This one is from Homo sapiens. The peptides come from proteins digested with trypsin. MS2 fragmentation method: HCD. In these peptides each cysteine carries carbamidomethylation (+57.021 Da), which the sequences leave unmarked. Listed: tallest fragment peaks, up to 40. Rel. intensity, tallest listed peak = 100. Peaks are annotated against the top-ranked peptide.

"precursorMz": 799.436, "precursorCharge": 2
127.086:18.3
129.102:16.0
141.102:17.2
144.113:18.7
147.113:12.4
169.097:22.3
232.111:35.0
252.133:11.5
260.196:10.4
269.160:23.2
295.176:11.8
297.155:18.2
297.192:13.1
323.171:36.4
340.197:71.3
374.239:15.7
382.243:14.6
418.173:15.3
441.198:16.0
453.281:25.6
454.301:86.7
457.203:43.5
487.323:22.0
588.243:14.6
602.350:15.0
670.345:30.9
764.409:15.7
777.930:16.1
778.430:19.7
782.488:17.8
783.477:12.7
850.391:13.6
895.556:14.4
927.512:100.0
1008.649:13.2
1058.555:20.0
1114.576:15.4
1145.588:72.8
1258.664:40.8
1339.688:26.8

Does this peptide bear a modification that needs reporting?
Modified: yes (carbamylation on the N-terminus).

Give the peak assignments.
147.113 = y1 +K; 260.196 = y2 +L; 374.239 = y3 +N; 487.323 = y4 +L; 602.350 = y5 +D; 927.512 = y8 +PEV; 1058.555 = y9 +M; 1145.588 = y10 +S; 1258.664 = y11 +I; 340.197 = b3 +(+43.01)-APK; 453.281 = b4 +I; 129.102 = y1-18; 323.171 = b3-17; 441.198 = PEVD internal

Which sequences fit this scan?
(+43.01)-APKISMPEVDLNLK [90%]; APK(+43.01)ISMPEVDLNLK [10%]
The peaks do not settle the modification site.

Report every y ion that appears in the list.
y1, y2, y3, y4, y5, y8, y9, y10 and y11.

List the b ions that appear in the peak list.
b3 and b4.

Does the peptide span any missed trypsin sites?
It contains 1, located after K3.

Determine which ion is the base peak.
m/z 927.512, ion y8, the last 8 residues (PEVDLNLK), charge 1+.